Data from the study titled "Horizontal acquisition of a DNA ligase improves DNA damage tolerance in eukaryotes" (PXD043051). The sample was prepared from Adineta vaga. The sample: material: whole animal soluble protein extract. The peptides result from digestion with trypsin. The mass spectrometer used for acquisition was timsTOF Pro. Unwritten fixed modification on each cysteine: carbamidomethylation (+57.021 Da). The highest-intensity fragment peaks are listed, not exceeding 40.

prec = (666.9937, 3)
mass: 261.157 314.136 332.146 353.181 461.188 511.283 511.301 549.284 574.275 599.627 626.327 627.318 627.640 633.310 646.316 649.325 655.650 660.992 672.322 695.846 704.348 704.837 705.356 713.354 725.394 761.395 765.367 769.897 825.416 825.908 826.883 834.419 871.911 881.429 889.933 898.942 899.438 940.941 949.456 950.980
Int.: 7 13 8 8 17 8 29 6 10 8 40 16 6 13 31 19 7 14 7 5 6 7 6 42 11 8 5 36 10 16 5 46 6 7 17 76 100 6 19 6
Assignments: 261.157 y_2+ +NK; 511.301 y_4+ +HI; 626.327 y_5+ +N(+0.98); 725.394 y_6+ +V; 549.284 y_9++ +EDK; 649.325 y_11++ +AE; 713.354 y_12++ +Q; 769.897 y_13++ +L; 834.419 y_14++ +E; 898.942 y_15++ +E; 599.627 y_15+++; 949.456 y_16++ +T; 633.310 y_16+++; 332.146 b_3+ +TTE; 461.188 b_4+ +E; 574.275 b_5+ +L; 704.348 y_12-H2O++; 704.837 y_12-NH3++; 825.416 y_14-H2O++; 825.908 y_14-NH3++; 889.933 y_15-H2O++; 940.941 y_16-NH3++; 314.136 b_3-H2O+; 660.992 precursor-H2O+++; 899.438 y_15++ isotope
Hits:
- TTEELQAEEDKVN(+0.98)HINK | 50%
- TTEELQAEEDKVN(+0.98)HLNK | 50%
The sequence fits with Ile and with Leu.